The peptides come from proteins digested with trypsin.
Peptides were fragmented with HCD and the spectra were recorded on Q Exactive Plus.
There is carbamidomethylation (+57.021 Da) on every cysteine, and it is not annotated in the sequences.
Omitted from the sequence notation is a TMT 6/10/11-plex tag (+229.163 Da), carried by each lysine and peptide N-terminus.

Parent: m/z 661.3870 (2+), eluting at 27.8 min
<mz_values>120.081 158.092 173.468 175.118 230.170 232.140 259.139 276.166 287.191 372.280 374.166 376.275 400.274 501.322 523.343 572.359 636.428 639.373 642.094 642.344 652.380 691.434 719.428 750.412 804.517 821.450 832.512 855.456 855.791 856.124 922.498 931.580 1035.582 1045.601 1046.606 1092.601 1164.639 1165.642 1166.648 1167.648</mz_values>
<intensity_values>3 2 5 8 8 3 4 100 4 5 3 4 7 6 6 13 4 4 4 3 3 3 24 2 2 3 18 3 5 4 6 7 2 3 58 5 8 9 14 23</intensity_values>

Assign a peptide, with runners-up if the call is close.
GITAFIVDTR - 99%

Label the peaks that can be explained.
y1 = 175.118, y2 = 276.166, y6 = 750.412, y7 = 821.450, y8 = 922.498, y9 = 1035.582, b1 = 287.191, b2 = 400.274, b3 = 501.322, b4 = 572.359, b5 = 719.428, b6 = 832.512, b7 = 931.580, b8 = 1046.606, y1-NH3 = 158.092, y2-NH3 = 259.139, y3-NH3 = 374.166, a2 = 372.280, a5 = 691.434, a6 = 804.517, precursor-H2O^2+ = 652.380, Imm-F = 120.081, cleaved tag = 230.170

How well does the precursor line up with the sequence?
From the calculated m/z, 661.3875, an error of -0.8 ppm follows.